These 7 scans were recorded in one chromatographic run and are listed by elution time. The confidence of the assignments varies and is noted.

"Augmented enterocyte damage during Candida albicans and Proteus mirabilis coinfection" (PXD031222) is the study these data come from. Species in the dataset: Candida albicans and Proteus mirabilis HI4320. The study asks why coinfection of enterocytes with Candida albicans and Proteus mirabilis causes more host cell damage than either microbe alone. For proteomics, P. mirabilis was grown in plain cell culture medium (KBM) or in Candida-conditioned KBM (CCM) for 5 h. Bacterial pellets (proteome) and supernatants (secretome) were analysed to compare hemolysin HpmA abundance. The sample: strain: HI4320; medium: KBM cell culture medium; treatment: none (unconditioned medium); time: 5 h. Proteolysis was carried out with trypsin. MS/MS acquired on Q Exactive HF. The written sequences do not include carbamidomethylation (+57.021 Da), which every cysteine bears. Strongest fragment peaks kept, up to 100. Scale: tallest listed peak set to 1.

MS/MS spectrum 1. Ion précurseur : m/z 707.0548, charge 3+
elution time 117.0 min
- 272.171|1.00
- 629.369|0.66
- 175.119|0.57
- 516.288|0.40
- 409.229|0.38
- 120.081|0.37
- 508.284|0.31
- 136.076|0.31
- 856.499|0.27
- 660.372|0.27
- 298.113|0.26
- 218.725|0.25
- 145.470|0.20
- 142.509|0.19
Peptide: SAVIHPSSIIEEGAVIGANVR
Confidence: fairly high, 90%
Alternative assignments: nothing close
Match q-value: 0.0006
From protein: Acyl-[acyl-carrier-protein]--UDP-N-acetylglucosamine O-acyltransferase (lpxA, B4F258)
Residues: 5-25
Measured neutral mass: 2118.143 Da
Assignments: 175.12 (y1); 508.28 (b5); 516.29 (y5); 629.37 (y6); 856.50 (y9)

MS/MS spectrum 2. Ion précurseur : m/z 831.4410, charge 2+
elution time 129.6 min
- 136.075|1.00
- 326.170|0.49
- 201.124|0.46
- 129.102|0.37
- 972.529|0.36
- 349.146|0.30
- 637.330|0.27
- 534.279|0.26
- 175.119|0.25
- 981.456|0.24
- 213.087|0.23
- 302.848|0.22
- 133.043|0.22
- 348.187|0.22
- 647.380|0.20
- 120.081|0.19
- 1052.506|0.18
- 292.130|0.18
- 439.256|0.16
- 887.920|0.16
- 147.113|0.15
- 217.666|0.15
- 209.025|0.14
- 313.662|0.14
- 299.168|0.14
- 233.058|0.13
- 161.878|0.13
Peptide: EVYQGLPDLISVNSK
Confidence: fairly high, 90%
Alternative assignments: nothing close
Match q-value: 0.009
From protein: Cys regulon transcriptional activator ( LysR-family transcriptional regulator) (cysB, B4F187)
Residues: 318-332
Measured neutral mass: 1660.867 Da
Assignments: 129.10 (y1-H2O); 136.08 (imm(Y)); 147.11 (y1); 201.12 (a2); 299.17 (int. QGL); 326.17 (int. LPD); 348.19 (y3); 439.26 (int. LPDL); 534.28 (y5); 647.38 (y6); 972.53 (y9)

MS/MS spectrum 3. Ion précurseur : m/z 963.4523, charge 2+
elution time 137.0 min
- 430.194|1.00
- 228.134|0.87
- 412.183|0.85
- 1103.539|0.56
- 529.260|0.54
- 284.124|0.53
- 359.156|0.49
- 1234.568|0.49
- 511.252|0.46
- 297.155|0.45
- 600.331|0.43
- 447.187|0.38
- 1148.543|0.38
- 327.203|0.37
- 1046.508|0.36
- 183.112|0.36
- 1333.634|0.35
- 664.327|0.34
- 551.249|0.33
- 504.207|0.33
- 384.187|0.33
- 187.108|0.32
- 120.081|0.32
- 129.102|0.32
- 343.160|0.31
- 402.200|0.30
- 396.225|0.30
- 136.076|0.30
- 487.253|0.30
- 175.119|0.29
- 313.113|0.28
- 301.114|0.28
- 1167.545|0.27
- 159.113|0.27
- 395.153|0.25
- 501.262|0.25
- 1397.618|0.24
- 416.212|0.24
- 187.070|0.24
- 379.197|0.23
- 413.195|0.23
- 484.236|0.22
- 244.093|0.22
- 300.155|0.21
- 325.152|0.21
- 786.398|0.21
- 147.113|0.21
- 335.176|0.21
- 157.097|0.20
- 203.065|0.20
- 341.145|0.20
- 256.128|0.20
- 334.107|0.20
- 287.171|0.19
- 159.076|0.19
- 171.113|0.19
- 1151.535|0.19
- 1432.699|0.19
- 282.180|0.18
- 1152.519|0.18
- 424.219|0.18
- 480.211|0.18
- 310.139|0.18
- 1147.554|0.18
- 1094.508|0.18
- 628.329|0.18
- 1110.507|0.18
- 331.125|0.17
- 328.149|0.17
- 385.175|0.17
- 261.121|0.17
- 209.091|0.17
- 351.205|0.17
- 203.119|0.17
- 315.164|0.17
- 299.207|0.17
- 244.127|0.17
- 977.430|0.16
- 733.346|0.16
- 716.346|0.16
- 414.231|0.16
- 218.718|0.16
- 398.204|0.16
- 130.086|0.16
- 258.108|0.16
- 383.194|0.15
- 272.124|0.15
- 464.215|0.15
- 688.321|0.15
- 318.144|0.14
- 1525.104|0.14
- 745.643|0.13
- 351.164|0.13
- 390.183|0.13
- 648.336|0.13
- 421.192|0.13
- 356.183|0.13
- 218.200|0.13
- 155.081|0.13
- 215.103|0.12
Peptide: DSVGAVVM(ox)GPYADLAEGMK
Confidence: low, 50%
Alternative assignments: DSVGAVVMGPYADLAEGM(ox)K, low, 50%
From protein: ATP synthase subunit alpha (atpA, B4F0E5)
Residues: 69-87
Measured neutral mass: 1924.890 Da
Assignments for the first candidate: 129.10 (y1-H2O); 130.09 (y1-NH3); 136.08 (imm(Y)); 147.11 (y1); 203.07 (b2); 228.13 (int. VGA); 244.13 (int. SVG); 258.11 (int. AEG); 284.12 (b3-H2O); 300.16 (int. ADL); 315.16 (int. SVGA); 318.14 (y3-NH3); 327.20 (int. VGAV); 335.18 (y3); 341.15 (b4-H2O); 359.16 (b4); 402.20 (a5); 412.18 (b5-H2O); 430.19 (b5); 447.19 (y4-NH3); 464.22 (y4); 501.26 (a6); 511.25 (b6-H2O); 529.26 (b6); 600.33 (a7); 628.33 (b7); 648.34 (y6); 1094.51 (y10); 1151.54 (y11); 1234.57 (y12-CH4SO); 1333.63 (y13-CH4SO)

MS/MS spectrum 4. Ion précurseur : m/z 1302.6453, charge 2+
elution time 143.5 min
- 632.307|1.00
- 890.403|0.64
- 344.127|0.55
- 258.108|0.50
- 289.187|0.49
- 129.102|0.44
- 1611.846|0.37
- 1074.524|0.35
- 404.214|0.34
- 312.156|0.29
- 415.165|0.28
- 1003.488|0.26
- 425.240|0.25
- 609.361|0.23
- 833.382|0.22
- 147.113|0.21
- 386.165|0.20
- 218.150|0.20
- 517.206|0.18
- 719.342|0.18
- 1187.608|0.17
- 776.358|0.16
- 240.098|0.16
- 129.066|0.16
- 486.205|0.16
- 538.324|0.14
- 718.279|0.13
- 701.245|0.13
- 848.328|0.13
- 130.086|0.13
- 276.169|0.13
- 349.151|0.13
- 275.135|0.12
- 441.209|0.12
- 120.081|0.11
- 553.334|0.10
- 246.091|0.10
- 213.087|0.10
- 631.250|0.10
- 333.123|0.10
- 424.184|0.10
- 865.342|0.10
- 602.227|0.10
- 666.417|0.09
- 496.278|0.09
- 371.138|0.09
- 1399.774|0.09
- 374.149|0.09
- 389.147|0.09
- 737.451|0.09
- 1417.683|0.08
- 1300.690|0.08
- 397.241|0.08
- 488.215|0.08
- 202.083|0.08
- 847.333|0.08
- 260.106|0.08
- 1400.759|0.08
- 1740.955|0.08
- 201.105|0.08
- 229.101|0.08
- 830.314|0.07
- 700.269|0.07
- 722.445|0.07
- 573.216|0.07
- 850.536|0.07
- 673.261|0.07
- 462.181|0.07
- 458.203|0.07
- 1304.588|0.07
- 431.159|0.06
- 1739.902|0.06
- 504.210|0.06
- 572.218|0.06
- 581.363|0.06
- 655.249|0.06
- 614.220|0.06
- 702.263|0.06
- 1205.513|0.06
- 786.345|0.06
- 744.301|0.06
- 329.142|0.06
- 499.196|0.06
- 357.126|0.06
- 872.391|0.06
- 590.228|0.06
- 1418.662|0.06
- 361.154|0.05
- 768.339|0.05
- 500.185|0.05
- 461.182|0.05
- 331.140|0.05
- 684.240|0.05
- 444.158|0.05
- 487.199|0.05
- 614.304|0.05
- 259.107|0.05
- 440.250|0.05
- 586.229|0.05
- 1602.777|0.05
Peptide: GAEQMNSFKPDVIIALGGGSPMDAAK
Confidence: high, 99%
Alternative assignments: nothing close
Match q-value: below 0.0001
From protein: Aldehyde-alcohol dehydrogenase (adhE, B4EXR9)
Residues: 528-553
Measured neutral mass: 2603.276 Da
Assignments: 120.08 (imm(F)); 129.07 (b2); 129.10 (y1-H2O); 130.09 (y1-NH3); 147.11 (y1); 201.11 (int. PM-CO); 202.08 (int. NS); 213.09 (int. PD); 218.15 (y2); 229.10 (int. PM); 240.10 (b3-H2O); 246.09 (int. MN); 258.11 (b3); 260.11 (int. QM); 276.17 (int. FK); 289.19 (y3); 312.16 (int. PDV); 331.14 (int. NSF-H2O); 333.12 (int. MNS); 344.13 (int. PMD); 349.15 (int. NSF); 371.14 (int. EQM-H2O); 374.15 (int. QMN); 386.17 (b4); 389.15 (int. EQM); 404.21 (y4); 415.17 (int. PMDA); 425.24 (int. PDVI); 431.16 (int. SPMD); 440.25 (int. KPDV); 461.18 (int. QMNS); 486.21 (int. PMDAA); 499.20 (b5-H2O); 500.19 (b5-NH3); 517.21 (b5); 538.32 (int. PDVII); 609.36 (int. PDVIIA); 614.22 (b6-NH3); 614.30 (y6-H2O); 631.25 (b6); 632.31 (y6); 700.27 (b7-H2O); 718.28 (b7); 719.34 (y7); 776.36 (y8); 833.38 (y9); 847.33 (b8-H2O); 848.33 (b8-NH3); 865.34 (b8); 872.39 (y10-H2O); 890.40 (y10); 1003.49 (y11); 1074.52 (y12); 1187.61 (y13); 1205.51 (b11); 1300.69 (y14); 1304.59 (b12); 1399.77 (y15); 1417.68 (b13); 1611.85 (y17)

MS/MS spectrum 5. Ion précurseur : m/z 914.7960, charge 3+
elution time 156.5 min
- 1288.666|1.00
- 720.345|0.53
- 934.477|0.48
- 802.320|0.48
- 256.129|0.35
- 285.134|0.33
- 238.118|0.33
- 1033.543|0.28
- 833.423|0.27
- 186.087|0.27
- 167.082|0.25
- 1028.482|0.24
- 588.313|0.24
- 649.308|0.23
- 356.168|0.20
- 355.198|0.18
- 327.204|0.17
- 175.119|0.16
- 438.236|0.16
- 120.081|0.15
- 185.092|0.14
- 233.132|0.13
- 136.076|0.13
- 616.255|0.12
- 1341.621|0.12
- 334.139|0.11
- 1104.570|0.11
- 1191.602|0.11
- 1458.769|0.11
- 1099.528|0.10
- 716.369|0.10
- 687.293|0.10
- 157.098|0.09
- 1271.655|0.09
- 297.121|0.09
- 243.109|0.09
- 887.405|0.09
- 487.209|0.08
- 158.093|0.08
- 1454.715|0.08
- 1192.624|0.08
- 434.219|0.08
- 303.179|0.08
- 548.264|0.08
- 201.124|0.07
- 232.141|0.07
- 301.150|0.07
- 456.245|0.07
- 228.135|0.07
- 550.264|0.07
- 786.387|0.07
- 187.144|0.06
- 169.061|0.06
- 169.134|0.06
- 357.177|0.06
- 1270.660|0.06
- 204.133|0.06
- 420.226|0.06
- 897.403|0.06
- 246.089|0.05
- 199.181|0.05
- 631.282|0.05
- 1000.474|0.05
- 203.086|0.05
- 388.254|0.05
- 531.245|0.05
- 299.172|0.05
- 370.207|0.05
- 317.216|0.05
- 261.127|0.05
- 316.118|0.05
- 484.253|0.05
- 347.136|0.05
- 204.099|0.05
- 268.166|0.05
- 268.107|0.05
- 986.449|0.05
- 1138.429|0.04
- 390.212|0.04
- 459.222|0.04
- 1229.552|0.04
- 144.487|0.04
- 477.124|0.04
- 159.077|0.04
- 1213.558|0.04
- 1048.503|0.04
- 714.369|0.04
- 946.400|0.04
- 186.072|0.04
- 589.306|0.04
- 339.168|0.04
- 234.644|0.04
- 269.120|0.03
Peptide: FHAMEADIIANAGLPSAVTIATNMAGR
Confidence: high, 99%
Alternative assignments: nothing close
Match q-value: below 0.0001
From protein: Protein translocase subunit SecA (secA, B4F102)
Residues: 483-509
Measured neutral mass: 2741.366 Da
Assignments: 120.08 (imm(F)); 157.10 (int. PS-CO); 158.09 (y1-NH3); 159.08 (int. SA); 167.08 (int. PS-H2O); 175.12 (y1); 185.09 (int. PS); 186.09 (int. AN); 201.12 (int. VT); 203.09 (int. AM); 232.14 (y2); 238.12 (int. PSA-H2O); 243.11 (int. NAG); 246.09 (int. NM); 256.13 (int. PSA); 268.17 (int. GLP); 285.13 (b2); 299.17 (int. IAN); 303.18 (y3); 347.14 (int. TNM); 355.20 (int. GLPS); 356.17 (b3); 370.21 (int. IANA); 434.22 (y4); 456.25 (int. PSAVT); 459.22 (y9-NH3++); 487.21 (b4); 531.25 (y5-NH3); 548.26 (y5); 550.26 (b10++); 616.26 (b5); 649.31 (y6); 687.29 (b6); 720.35 (y7); 802.32 (b7); 833.42 (y8); 897.40 (b8-H2O); 934.48 (y9); 1028.48 (b9); 1033.54 (y10); 1099.53 (b10); 1104.57 (y11); 1191.60 (y12); 1213.56 (b11); 1270.66 (y13-H2O); 1271.66 (y13-NH3); 1288.67 (y13); 1341.62 (b13); 1454.72 (b14); 1458.77 (y15)

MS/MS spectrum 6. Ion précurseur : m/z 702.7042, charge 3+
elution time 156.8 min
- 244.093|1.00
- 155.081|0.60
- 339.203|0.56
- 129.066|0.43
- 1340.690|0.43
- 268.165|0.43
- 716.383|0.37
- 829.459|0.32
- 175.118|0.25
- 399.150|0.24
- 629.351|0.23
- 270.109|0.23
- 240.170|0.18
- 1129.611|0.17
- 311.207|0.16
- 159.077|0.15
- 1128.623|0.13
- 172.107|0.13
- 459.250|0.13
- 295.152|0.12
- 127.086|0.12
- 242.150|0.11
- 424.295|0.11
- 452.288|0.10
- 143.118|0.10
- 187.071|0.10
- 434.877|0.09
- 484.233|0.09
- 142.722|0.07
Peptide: GADAPGIALPDGEILSGIFHR
Confidence: fairly high, 90%
Alternative assignments: nothing close
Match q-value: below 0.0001
From protein: Formate dehydrogenase-O, major subunit (fdoG, B4F0S4)
Residues: 638-658
Measured neutral mass: 2105.091 Da
Assignments: 127.09 (int. PG-CO); 129.07 (b2); 155.08 (int. PG); 159.08 (int. AD-CO); 175.12 (y1); 187.07 (int. AD); 242.15 (int. GIA); 244.09 (b3); 268.17 (int. PGI); 270.11 (int. PDG); 295.15 (y2-NH3); 339.20 (int. APGI); 399.15 (int. PDGE); 452.29 (int. PGIAL); 459.25 (y3); 629.35 (y5); 716.38 (y6); 829.46 (y7); 1128.62 (y10); 1340.69 (y12)

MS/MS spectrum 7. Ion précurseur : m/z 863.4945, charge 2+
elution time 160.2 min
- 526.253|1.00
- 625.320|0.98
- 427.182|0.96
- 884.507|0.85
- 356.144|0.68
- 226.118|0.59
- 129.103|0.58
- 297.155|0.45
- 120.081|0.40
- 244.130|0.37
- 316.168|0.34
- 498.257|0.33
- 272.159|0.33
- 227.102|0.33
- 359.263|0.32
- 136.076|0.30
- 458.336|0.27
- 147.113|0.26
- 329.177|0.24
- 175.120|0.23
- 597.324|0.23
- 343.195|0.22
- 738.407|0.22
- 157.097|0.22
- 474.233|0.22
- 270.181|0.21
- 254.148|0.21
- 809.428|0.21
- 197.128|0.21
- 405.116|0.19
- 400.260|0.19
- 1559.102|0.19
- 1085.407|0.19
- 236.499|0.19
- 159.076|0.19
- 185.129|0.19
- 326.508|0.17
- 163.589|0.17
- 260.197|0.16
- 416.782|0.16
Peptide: GVSALMALVPEEAVVIK
Confidence: fairly high, 90%
Alternative assignments: nothing close
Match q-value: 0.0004
From protein: P-type Zn(2+) transporter (ppaA, B4EWZ9)
Residues: 263-279
Measured neutral mass: 1724.974 Da
Assignments: 129.10 (a2); 147.11 (y1); 157.10 (b2); 226.12 (b3-H2O); 244.13 (b3); 254.15 (int. SAL-H2O); 260.20 (y2); 270.18 (int. AVV); 272.16 (int. SAL); 297.16 (b4-H2O); 316.17 (int. ALM); 356.14 (int. PEE); 359.26 (y3); 427.18 (int. PEEA); 458.34 (y4); 526.25 (int. PEEAV); 625.32 (int. PEEAVV); 884.51 (y8)